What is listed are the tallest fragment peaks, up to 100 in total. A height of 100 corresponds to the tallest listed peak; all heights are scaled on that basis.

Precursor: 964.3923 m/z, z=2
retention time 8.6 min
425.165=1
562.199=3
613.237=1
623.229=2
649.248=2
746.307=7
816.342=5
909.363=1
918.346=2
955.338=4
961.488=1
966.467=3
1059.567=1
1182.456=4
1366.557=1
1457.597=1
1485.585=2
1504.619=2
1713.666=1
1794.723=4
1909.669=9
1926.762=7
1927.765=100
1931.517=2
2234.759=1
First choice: TNEYDGHTTYPSHQYD, probability 99%
Molecular formula: C83H110N22O32
Precursor mass error: +2.3 ppm
Explained intensity: 78%
Cleavages seen: 9 of 15
Species: Mus musculus
Observed mass: 1926.770 Da
Residues the ladder does not order: T1-D5, G6-T8
Identified fragments: 425.165 = y3; 649.248 = y5; 746.307 = y6; 909.363 = y7; 623.229 = b5; 918.346 = b8; 1182.456 = b10; 1366.557 = b12; 816.342 = b14^2+; 1794.723 = b15; 1485.585 = b13-H2O; 1927.765 = precursor

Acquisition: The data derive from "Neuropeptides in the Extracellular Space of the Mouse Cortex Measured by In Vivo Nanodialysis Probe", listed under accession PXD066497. The specimen is from Mus musculus. Digestion enzyme: none used. The instrument was timsTOF Pro.